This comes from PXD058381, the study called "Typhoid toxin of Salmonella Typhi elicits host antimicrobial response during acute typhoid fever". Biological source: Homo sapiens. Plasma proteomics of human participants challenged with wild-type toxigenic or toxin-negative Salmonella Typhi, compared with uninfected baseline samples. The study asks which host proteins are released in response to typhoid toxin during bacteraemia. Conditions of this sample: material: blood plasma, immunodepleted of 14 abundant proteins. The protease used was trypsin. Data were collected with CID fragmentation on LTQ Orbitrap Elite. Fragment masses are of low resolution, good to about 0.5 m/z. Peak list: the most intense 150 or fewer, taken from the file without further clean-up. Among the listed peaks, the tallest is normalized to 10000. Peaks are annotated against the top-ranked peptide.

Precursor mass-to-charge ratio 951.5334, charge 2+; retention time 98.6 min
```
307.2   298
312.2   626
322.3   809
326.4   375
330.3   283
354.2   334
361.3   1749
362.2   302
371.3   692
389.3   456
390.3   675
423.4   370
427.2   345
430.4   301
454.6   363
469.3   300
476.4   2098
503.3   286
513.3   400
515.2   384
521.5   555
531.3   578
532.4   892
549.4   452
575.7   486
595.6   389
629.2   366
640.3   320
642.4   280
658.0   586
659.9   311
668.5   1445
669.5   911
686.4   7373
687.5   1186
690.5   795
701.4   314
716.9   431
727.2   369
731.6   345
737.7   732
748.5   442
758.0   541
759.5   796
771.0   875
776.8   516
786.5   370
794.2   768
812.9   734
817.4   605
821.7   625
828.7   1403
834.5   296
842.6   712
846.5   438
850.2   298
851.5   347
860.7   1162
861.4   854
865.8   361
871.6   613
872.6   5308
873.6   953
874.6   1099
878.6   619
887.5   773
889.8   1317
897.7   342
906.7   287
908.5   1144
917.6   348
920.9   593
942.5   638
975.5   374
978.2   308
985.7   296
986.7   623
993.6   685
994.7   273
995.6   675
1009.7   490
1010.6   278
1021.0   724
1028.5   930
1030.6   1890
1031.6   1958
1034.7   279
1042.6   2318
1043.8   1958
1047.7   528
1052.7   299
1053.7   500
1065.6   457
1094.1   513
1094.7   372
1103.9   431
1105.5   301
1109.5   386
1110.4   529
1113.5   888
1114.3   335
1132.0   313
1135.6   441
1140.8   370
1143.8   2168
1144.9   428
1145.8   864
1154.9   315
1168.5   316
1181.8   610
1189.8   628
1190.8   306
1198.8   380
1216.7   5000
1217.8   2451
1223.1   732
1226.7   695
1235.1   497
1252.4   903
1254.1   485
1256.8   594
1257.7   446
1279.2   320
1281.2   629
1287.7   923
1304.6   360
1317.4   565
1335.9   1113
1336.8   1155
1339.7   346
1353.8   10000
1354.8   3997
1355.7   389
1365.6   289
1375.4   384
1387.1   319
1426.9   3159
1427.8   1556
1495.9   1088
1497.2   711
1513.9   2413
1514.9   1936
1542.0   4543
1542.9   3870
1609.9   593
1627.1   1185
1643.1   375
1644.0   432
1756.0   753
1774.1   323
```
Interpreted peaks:
476.4	y4
686.4	y6 +PI
872.6	y7 +W
985.7	y8 +L
1042.6	y9 +G
1143.8	y10 +T
1256.8	y11 +L
1353.8	y12 +P
1513.9	y13 +C[Carbamidomethyl]
1627.1	y14 +I
1774.1	y15 +F
389.3	b3 +KFI
549.4	b4 +C[Carbamidomethyl]
759.5	b6 +PL
860.7	b7 +T
917.6	b8 +G
1030.6	b9 +L
1216.7	b10 +W
1426.9	b12 +PI
1542.0	b13 +N[Deamidated]
1643.1	b14 +T
1335.9	y12-H2O
1336.8	y12-NH3
1495.9	y13-H2O
1609.9	y14-NH3
371.3	b3-H2O
531.3	b4-H2O
532.4	b4-NH3
842.6	b7-H2O
1198.8	b10-H2O
731.6	a6
361.3	y3 or a3
668.5	y6-H2O or y12-H2O 2+
687.5	y6 M+1
873.6	y7 M+1
1043.8	y9 M+1
1144.9	y10 M+1
1217.8	b10 M+1
1257.7	y11 M+1
1354.8	y12 M+1
1427.8	b12 M+1
1514.9	y13 M+1
1542.9	b13 M+1
1644.0	b14 M+1
Candidate: KFIC[Carbamidomethyl]PLTGLWPIN[Deamidated]TLK, 0.99
Modified residues: carbamidomethylation on C4 and deamidation on N13
Molecular formula: C91H144N20O22S
Theoretical neutral mass: 1901.0485 Da
Cleavages seen: 13 of 15
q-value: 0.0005
Species: Homo sapiens
Order taken from the database: P11-I12, L15-K16